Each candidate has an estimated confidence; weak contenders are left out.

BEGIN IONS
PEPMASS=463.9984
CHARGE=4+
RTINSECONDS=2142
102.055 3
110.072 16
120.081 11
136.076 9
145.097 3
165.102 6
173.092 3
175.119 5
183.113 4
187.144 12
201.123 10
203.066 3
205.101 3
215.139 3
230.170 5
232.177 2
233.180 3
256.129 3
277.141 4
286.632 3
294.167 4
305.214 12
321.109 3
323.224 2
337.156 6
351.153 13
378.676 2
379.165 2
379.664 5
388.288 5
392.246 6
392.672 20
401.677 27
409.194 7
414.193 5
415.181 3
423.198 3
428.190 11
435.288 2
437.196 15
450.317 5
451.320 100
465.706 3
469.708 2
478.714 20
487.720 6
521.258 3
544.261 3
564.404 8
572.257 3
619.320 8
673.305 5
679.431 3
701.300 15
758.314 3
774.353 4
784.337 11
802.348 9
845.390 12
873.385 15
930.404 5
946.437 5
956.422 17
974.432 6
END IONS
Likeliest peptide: HRDYETATLSDIK[+304.2071]
Estimated probability: 99%
Modified residues: a TMTpro tag on K13
Formula: C74[13C]7H130N20[15N]2O27
Monoisotopic mass: 1851.9651 Da
Precursor error: -0.3 ppm
Bond coverage: 11 of 12
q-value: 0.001
Protein match: Alpha-actinin-4 (ACTN4, O43707)
Location: 438-450
Species: Homo sapiens
Measured neutral mass: 1851.964 Da
Peaks accounted for: immonium E at 102.055 | immonium H at 110.072 | immonium Y at 136.076 | int. TA-CO at 145.097 | int. TA at 173.092 | int. LS-H2O at 183.113 | int. TL-CO at 187.144 | int. LS at 201.123 | int. SD at 203.066 | b3^2 at 205.101 | int. TL at 215.139 | b2-NH3 at 277.141 | b4^2 at 286.632 | b2 at 294.167 | whole tag at 305.214 | b5^2 at 351.153 | b6-H2O^2 at 392.672 | b6^2 at 401.677 | b3 at 409.194 | b7-H2O^2 at 428.190 | b7^2 at 437.196 | y1 at 451.320 | b8-H2O^2 at 478.714 | b8^2 at 487.720 | b9^2 at 544.261 | y2 at 564.404 | b4 at 572.257 | a5 at 673.305 | y3 at 679.431 | b5 at 701.300 | a6 at 774.353 | b6-H2O at 784.337 | b6 at 802.348 | a7 at 845.390 | b7 at 873.385 | a8 at 946.437 | b8-H2O at 956.422 | b8 at 974.432

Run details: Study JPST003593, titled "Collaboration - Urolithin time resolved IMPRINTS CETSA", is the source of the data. Material from Homo sapiens was analysed. Experimental condition: strain: HEK293; material: cells; fraction: 2. Enzymatic digestion was performed using trypsin. MS instrument: Q Exactive | fragmentation: HCD.